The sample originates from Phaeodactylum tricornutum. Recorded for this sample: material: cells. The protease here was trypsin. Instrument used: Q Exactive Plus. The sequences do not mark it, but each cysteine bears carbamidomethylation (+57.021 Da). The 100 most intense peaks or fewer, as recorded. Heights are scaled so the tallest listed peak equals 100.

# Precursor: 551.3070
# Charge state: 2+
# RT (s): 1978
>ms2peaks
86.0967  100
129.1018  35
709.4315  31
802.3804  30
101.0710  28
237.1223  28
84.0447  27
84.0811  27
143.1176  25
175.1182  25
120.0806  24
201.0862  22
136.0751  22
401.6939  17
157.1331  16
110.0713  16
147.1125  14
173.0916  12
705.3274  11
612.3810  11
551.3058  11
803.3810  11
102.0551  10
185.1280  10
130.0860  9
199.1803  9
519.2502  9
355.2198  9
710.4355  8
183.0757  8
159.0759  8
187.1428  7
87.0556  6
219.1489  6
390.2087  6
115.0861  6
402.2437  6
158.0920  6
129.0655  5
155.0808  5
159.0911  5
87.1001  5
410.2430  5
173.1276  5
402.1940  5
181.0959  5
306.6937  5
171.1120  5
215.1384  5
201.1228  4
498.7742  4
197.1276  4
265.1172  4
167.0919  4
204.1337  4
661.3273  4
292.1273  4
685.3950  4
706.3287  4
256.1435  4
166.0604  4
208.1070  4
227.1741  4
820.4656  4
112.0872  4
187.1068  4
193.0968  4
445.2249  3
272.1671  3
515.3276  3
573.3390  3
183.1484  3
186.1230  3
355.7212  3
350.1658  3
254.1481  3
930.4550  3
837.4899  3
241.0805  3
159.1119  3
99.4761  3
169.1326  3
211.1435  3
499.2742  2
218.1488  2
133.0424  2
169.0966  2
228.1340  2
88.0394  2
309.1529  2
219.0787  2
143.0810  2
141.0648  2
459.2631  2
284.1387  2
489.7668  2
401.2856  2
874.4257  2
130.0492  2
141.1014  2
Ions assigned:
y1	175.1182
y4	402.2437
y5	515.3276
y6	612.3810
y6^2	306.6937
y7	709.4315
y7^2	355.2198
y8	837.4899
b2	265.1172
y1-17	158.0920
y8-17	820.4656
a2	237.1223
precursor^2	551.3058
int GVA	228.1340
imm(Q-17)	84.0447
imm(L/I)	86.0967
imm(Q)	101.0710
imm(R-17)	112.0872
imm(Y)	136.0751
imm(L/I)+i	87.1001
y7^2+i	355.7212
y7+i	710.4355
Best match: TYQPPLGVAR, probability 99%
PTMs: none; Molecular formula: C50H80N14O14; Calculated monoisotopic mass: 1100.5978 Da; Precursor error: +1.5 ppm; Source protein: Uncharacterized protein (PHATRDRAFT_50498, B7GEA4); Protein's organism: Phaeodactylum tricornutum; Measured neutral mass: 1100.599 Da; Residues whose order the peaks leave open: T1-Y2, G7-A9
Another precursor seems to contribute: EAVPWEQSR/2 at m/z 551.27, with b2 201.0862, y3 390.2087, y4 519.2502, y5 705.3274, y6 802.3804